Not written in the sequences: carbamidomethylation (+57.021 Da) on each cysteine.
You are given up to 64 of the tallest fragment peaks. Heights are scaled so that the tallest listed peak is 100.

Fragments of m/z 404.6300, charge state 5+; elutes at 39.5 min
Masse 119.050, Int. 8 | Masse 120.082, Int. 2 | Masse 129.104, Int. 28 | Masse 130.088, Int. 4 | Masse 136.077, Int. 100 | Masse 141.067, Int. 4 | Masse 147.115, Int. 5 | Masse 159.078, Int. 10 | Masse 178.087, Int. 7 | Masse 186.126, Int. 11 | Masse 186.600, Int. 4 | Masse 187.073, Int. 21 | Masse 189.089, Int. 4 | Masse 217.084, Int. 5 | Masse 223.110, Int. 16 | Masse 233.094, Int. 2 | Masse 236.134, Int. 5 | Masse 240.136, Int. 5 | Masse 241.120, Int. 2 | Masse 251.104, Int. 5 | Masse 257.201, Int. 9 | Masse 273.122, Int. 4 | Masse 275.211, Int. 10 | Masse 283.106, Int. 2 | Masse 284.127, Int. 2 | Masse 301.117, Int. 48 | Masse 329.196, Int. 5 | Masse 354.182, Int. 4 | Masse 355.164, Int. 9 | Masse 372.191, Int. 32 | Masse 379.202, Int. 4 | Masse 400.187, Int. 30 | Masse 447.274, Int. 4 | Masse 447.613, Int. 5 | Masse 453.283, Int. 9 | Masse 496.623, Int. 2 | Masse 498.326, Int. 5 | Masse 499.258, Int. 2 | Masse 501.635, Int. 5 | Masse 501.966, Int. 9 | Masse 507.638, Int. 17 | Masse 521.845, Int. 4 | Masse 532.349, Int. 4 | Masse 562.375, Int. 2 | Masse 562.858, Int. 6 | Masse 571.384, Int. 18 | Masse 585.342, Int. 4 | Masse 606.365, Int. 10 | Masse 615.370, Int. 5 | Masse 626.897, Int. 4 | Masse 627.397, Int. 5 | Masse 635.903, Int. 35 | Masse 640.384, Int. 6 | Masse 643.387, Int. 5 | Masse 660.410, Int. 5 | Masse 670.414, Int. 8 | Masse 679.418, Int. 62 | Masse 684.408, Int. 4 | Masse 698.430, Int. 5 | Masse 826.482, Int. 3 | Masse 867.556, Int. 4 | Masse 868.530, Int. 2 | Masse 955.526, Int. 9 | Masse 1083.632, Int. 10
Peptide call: GENVVYSEVRIIQEKKK [probable]
Chemical formula: C89H151N25O28 | Theoretical neutral mass: 2018.1160 Da | Precursor mass error: -1.2 ppm | Intensity explained: 75% | Backbone bonds with an ion: 12 of 16 | Protein match: Fc receptor-like protein 5 (FCRL5, Q96RD9) | Organism: Homo sapiens | Neutral mass: 2018.114 Da | Order taken from the database: G1-E2, R10-I12, E14-K15
Ion assignments:
m/z 129.104: y1-H2O
m/z 130.088: y1-NH3
m/z 136.077: imm. Y
m/z 147.115: y1
m/z 159.078: a2
m/z 187.073: b2
m/z 189.089: internal-SE-CO
m/z 217.084: internal-SE
m/z 223.110: internal-YS-CO
m/z 233.094: internal-YS-H2O
m/z 251.104: internal-YS
m/z 257.201: y2-H2O
m/z 273.122: a3
m/z 275.211: y2
m/z 283.106: b3-H2O
m/z 301.117: b3
m/z 372.191: a4
m/z 400.187: b4
m/z 453.283: y11 3+
m/z 499.258: b5
m/z 507.638: y12 3+
m/z 521.845: y8 2+
m/z 532.349: y4
m/z 562.375: y9-H2O 2+
m/z 571.384: y9 2+
m/z 626.897: y10-H2O 2+
m/z 627.397: y10-H2O 2+ M+1
m/z 635.903: y10 2+
m/z 643.387: y5-NH3
m/z 660.410: y5
m/z 670.414: y11-H2O 2+
m/z 679.418: y11 2+

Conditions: The sample under study is from Homo sapiens. Cleaved with trypsin. Fragmentation technique: HCD.